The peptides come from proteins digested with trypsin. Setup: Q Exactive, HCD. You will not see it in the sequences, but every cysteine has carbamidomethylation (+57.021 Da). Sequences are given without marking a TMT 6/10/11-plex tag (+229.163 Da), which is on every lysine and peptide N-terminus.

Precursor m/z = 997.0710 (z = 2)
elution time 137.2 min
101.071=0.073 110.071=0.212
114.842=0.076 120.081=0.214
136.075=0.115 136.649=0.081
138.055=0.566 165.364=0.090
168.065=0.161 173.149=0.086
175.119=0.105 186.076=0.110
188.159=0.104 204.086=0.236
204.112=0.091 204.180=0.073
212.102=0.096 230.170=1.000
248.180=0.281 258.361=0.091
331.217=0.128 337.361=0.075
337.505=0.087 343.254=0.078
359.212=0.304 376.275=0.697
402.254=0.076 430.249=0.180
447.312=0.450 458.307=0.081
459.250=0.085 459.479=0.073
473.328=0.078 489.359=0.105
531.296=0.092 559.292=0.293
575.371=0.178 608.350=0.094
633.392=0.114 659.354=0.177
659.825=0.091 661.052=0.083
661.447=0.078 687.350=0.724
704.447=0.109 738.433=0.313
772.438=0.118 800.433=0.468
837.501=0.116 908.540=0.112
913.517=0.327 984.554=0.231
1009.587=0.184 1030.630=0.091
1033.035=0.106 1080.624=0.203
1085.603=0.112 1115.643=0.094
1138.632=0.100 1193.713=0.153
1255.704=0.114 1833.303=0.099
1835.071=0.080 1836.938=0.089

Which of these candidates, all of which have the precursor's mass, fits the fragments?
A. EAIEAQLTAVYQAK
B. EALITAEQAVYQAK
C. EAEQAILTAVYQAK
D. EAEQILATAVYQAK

Option: D; peptide: EAEQILATAVYQAK. The number of matched b and y ions is 12 for A, 10 for B, 14 for C and 18 for D.

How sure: 0.99
Peak annotations: 376.275 y1, 447.312 y2, 575.371 y3, 738.433 y4, 837.501 y5, 908.540 y6, 1009.587 y7, 1080.624 y8, 1193.713 y9, 359.212 b1, 430.249 b2, 559.292 b3, 687.350 b4, 800.433 b5, 913.517 b6, 984.554 b7, 1085.603 b8, 1255.704 b10, 1138.632 b9-18, 331.217 a1, 402.254 a2, 531.296 a3, 659.354 a4, 772.438 a5, 101.071 imm Q, 136.075 imm Y, 230.170 intact tag